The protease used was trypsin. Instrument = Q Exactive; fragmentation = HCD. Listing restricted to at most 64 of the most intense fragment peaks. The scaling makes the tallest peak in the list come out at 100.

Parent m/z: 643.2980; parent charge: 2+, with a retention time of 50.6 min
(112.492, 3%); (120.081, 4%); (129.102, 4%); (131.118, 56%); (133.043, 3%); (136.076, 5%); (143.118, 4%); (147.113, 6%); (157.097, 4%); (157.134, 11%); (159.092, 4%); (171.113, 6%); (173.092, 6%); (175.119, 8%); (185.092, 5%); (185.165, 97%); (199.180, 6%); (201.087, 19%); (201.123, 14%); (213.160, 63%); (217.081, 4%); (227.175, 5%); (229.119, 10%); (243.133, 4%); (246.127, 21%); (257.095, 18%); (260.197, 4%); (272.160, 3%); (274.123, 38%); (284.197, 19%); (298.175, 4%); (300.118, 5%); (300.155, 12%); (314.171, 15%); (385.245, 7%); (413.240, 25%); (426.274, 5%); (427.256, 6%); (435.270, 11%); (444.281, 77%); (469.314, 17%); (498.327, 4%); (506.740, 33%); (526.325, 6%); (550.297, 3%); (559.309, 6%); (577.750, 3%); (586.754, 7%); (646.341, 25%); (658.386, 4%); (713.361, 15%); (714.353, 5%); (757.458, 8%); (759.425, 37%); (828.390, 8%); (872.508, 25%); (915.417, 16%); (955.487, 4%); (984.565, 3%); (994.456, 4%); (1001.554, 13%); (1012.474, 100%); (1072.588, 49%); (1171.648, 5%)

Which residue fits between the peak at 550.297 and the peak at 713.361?
Measured gap 163.064 versus residue mass 163.063: a match to tyrosine (Y).

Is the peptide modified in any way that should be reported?
Yes, as follows: carbamidomethylation on C2.

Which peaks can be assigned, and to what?
120.081: imm. F
133.043: imm. C(cam)
136.076: imm. Y
175.119: y1
246.127: a2
274.123: b2
300.118: internal PSD
435.270: y3
506.740: y8^2+
550.297: y4
577.750: y9-H2O^2+
586.754: y9^2+
713.361: y5
828.390: y6
915.417: y7
994.456: y8-H2O
1012.474: y8

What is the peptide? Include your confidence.
- LC[+57.0215]PSDYDLFR (confident)

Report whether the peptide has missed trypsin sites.
Count: 0.

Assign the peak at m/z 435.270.
m/z 435.270 corresponds to y3, i.e. the last 3 residues (LFR), charge 1+.

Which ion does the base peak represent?
That peak, m/z 1012.474, is y8: the last 8 residues (PSDYDLFR), charge 1+.

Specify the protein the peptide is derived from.
Multiple inositol polyphosphate phosphatase 1 (PSYICH_LOCUS9251, A0A9P0CY99), residues 290 to 299.